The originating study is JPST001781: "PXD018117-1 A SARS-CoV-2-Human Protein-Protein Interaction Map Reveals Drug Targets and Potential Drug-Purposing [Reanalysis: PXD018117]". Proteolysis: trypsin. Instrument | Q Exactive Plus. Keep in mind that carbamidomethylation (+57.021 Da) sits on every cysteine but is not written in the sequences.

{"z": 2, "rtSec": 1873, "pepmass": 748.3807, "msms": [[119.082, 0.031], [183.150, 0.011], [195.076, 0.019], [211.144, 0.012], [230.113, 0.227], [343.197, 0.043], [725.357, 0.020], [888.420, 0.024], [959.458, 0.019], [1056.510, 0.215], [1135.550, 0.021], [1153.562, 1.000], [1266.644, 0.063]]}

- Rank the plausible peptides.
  {"TQLPPAYTNSFTR": "99%"}

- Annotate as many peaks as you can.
  725.36: y6, 888.42: y7, 959.46: y8, 1056.51: y9, 1153.56: y10, 1266.64: y11, 230.11: b2, 343.20: b3, 1135.55: y10-18, 183.15: LP-28 internal, 211.14: LP internal